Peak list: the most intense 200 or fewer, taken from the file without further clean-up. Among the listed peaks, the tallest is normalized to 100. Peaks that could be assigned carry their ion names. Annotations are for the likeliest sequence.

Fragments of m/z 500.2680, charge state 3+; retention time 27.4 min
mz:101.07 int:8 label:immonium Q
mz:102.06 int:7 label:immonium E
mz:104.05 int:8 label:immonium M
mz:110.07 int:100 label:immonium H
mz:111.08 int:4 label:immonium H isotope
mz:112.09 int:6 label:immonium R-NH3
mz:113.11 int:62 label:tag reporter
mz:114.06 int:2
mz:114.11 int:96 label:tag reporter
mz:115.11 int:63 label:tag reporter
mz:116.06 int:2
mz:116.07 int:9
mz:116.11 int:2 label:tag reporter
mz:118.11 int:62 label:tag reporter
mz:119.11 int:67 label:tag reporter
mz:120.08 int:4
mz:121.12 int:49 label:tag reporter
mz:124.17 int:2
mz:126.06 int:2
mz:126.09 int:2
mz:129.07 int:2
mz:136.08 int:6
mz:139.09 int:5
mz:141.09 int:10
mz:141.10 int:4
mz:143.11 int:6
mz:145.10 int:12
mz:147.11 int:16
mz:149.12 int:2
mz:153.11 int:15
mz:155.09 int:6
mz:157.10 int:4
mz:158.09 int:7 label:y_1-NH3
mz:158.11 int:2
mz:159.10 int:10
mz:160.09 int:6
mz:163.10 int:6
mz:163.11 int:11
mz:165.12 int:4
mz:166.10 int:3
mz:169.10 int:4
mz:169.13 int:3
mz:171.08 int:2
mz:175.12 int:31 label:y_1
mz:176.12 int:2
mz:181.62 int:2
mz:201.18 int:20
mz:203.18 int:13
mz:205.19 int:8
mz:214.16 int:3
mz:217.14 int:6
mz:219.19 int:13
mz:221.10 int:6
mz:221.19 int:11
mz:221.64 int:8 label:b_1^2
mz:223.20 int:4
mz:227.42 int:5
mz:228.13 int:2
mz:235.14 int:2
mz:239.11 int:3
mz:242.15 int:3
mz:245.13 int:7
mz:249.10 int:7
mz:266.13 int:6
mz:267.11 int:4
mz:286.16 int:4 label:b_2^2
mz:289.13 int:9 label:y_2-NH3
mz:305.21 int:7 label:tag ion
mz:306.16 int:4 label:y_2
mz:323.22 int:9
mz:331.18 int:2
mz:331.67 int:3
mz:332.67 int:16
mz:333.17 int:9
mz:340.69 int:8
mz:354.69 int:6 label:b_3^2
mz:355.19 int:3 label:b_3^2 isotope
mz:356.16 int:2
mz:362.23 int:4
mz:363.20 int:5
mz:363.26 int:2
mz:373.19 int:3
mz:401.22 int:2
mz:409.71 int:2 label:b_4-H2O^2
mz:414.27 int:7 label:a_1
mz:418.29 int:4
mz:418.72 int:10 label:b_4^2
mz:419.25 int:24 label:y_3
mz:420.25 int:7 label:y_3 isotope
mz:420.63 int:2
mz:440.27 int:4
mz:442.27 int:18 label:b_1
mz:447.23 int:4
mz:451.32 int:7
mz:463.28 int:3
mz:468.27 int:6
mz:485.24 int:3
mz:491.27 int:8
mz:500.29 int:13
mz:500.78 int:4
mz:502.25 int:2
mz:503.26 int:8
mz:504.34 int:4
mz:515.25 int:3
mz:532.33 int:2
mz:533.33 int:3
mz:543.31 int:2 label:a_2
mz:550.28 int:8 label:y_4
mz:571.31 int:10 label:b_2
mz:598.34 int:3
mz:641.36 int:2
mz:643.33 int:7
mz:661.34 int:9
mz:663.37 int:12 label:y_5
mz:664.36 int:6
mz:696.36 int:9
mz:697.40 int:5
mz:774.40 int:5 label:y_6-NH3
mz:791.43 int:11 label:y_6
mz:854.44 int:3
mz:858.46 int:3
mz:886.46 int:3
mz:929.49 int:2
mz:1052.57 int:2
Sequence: [+304.2054]-HEHQLMLMR
Reliability: 0.99
Mass error: -2.0 ppm
Bonds covered: 8 of 8
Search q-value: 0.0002
Source protein: Paraspeckle component 1 (PSPC1, A0A452EWV1)
Protein positions: 310-318
Taxon: Capra hircus

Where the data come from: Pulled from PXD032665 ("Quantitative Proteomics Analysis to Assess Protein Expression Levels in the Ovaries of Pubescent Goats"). The material is from Capra hircus. The sample: strain: Anhui white goat; material: ovary; itraq mix: prepubertal and pubertal ovaries. Proteins were cut into peptides with trypsin. The mass spectrometer was Q Exactive HF.